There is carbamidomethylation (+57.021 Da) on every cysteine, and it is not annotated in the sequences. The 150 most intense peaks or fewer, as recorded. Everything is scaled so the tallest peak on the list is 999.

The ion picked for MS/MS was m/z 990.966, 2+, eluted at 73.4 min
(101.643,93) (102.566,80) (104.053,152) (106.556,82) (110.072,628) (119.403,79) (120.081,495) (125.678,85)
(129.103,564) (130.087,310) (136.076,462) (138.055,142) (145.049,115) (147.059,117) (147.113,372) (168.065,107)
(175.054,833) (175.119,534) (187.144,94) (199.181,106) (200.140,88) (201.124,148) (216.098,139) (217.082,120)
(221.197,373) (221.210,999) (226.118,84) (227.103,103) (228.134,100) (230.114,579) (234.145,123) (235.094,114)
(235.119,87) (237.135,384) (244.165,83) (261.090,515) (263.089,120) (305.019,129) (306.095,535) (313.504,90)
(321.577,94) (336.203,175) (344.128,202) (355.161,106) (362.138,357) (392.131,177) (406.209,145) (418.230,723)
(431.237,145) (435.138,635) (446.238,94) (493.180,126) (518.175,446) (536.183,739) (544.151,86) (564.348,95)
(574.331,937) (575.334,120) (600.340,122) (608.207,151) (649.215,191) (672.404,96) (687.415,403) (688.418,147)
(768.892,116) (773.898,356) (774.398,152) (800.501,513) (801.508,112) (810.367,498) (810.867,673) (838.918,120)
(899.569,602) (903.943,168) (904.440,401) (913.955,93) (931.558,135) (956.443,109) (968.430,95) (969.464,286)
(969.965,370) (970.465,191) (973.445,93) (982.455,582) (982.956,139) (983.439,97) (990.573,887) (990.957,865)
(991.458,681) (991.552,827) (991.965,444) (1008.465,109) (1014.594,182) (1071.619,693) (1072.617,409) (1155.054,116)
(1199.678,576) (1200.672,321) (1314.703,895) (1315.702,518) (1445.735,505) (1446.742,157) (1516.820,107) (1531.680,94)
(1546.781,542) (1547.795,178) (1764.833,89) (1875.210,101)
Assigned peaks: immonium M 104.053 | y1-H2O 129.103 | y1-NH3 130.087 | a1 147.059 | y1 147.113 | b1 175.054 | y2 234.145 | int. ME 261.090 | b2 306.095 | int. MET-H2O 344.128 | int. MET 362.138 | y4 418.230 | b3 435.138 | int. METM 493.180 | b4-H2O 518.175 | b4 536.183 | y5 574.331 | y5 13C 575.334 | y11++ 600.340 | b5-H2O 649.215 | y6 687.415 | y6 13C 688.418 | y14++ 773.898 | y14++ 13C 774.398 | y7 800.501 | y7 13C 801.508 | y8 899.569 | y16++ 903.943 | precursor-NH3++ 982.455 | precursor-NH3++ 13C 982.956 | precursor++ 990.957 | precursor++ 13C 991.458 | precursor++ 13C2 991.965 | y9 1014.594 | y10 1071.619 | y10 13C 1072.617 | y11 1199.678 | y11 13C 1200.672 | y12 1314.703 | y12 13C 1315.702 | y13 1445.735 | y13 13C 1446.742 | y14 1546.781 | y14 13C 1547.795
Leading candidate: [+43.0058]-MMETMDQGDVIIRPSSK - 99%
Calculated monoisotopic mass: 1979.9115 Da
Stretches of unproven order: P14-S15

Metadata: Organism of origin: Homo sapiens. Sample details: material: bladder tissue; method: LC-MS/MS, Q Exactive HF. For digestion, trypsin was used. MS/MS fragmentation: HCD.